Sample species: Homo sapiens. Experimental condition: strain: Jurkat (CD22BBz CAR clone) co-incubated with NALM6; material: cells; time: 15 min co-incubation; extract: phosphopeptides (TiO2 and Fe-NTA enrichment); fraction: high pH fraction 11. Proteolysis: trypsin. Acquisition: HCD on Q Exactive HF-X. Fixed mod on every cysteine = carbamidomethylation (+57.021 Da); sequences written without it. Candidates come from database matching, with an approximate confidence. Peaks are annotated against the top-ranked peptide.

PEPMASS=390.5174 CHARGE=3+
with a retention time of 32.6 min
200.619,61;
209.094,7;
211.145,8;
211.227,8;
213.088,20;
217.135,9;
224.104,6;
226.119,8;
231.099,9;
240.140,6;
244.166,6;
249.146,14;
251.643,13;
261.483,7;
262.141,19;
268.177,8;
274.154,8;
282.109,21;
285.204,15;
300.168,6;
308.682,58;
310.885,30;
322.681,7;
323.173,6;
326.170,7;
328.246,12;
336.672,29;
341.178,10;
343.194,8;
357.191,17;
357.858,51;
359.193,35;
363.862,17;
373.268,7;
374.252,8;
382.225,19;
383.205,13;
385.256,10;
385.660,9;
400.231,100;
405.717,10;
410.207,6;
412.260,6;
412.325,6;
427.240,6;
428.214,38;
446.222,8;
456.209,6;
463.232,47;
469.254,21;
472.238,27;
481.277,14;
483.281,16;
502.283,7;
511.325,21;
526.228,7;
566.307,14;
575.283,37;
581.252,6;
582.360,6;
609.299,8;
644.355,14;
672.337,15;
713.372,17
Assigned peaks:
ion	m/z
y2 +DK	262.141
y3 +P	359.193
y6 2+ +PFS[+79.9663]	385.660
b2 +RK	285.204
b3 +D	400.231
b3 2+	200.619
b4 2+ +P	249.146
b5 +F	644.355
b5 2+	322.681
y4-H3PO4	428.214
y5-H3PO4	575.283
y6-H3PO4	672.337
y6-H3PO4 2+	336.672
b2-NH3	268.177
b3-H2O	382.225
b3-NH3	383.205
b4-H2O 2+	240.140
b6-H3PO4	713.372
b6-H3PO4 2+	357.191
b7-H3PO4 2+	405.717
b8-H3PO4 2+	463.232
precursor-H3PO4 3+	357.858
int DP	213.088
Likeliest peptide: RKDPFS[+79.9663]PDK [confident, 99%]
PTMs: phosphorylation on S6; Elemental formula: C48H77N14O18P; Monoisotopic mass: 1168.5278 Da; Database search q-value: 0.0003; Taxon: Homo sapiens; Measured neutral mass: 1168.530 Da; Stretches of unproven order: R1-K2, D8-K9